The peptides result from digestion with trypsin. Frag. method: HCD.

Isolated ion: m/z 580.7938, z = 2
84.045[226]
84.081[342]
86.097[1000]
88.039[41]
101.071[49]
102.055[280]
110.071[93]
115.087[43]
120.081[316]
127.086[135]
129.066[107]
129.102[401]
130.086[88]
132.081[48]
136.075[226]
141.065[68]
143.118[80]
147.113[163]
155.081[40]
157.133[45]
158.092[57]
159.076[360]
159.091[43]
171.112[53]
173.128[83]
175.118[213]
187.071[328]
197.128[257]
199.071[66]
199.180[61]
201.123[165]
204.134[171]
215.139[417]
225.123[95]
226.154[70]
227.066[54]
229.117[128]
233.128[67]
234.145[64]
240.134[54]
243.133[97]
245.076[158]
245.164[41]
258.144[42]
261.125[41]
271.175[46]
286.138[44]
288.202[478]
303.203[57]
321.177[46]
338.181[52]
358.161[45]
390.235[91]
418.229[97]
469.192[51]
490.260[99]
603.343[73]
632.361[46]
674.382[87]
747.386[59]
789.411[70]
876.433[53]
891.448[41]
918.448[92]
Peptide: EIEDAISDLR
Confidence in the match: 99%
Lower-ranked matches: none
Mods: none
Calculated monoisotopic mass: 1159.5721 Da
Mass error: +0.8 ppm
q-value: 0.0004
Precursor neutral mass: 1159.573 Da
Peak identities:
- immonium E-H2O, 84.045
- immonium L/I, 86.097
- immonium D, 88.039
- a1, 102.055
- y1-NH3, 158.092
- y1, 175.118
- a2, 215.139
- b2-H2O, 225.123
- b2, 243.133
- y2-NH3, 271.175
- y2, 288.202
- int. IED, 358.161
- b4-H2O, 469.192
- y4, 490.260
- y5, 603.343
- y6, 674.382
- y7, 789.411
- y8, 918.448
Likely interfering peptide: DAVEDLESVGK (2+), giving y1 147.113, b2 187.071, y2 204.134, b3 286.138, y3 303.203, y4 390.235, y6 632.361, y7 747.386, y8 876.433